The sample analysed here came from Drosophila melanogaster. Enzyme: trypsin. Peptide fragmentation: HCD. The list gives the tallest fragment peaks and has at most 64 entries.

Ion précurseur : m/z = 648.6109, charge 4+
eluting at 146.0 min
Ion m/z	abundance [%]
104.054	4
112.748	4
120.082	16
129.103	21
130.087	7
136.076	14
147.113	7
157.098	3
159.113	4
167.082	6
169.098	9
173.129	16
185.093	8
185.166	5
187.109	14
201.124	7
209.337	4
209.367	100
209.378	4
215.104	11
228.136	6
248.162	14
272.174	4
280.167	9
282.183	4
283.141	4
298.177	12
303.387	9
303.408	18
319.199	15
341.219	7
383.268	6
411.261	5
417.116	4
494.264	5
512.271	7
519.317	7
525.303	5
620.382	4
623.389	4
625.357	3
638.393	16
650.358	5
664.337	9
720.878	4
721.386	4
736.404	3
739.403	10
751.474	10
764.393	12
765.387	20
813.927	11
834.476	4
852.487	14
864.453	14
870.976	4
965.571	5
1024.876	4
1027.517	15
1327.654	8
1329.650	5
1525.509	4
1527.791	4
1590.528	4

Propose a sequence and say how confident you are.
VDPSIIGGLIVSIGDKYVDMSIATK [very high]

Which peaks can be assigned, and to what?
104.054 immonium M, 129.103 y1-H2O, 130.087 y1-NH3, 136.076 immonium Y, 147.113 y1, 157.098 int PS-CO, 167.082 int PS-H2O, 173.129 int SI-CO, 185.093 int PS, 187.109 a2, 201.124 int SI, 215.104 b2, 228.136 int IGG, 248.162 y2, 280.167 int PSI-H2O, 298.177 int PSI, 319.199 y3, 341.219 int IIGG, 383.268 int GLIV, 411.261 int PSII, 494.264 b5-H2O, 512.271 b5, 519.317 y5, 525.303 int PSIIGG, 625.357 b6, 650.358 y6, 664.337 y12++, 720.878 y13++, 721.386 b8-H2O, 739.403 b8, 764.393 y14++, 765.387 y7, 813.927 y15++, 834.476 b9-H2O, 852.487 b9, 864.453 y8, 965.571 b10, 1027.517 y9, 1327.654 y12, 1527.791 y14

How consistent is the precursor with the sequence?
The error is +8.4 ppm, given a calculated m/z of 648.6055.

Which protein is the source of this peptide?
ATP synthase subunit O, mitochondrial (ATPsynO, Q24439), residues 173 to 197 (not unique: other genes encoding it, 1).

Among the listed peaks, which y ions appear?
y1, y2, y3, y5, y6, y7, y8, y9, y12, y13, y14 and y15.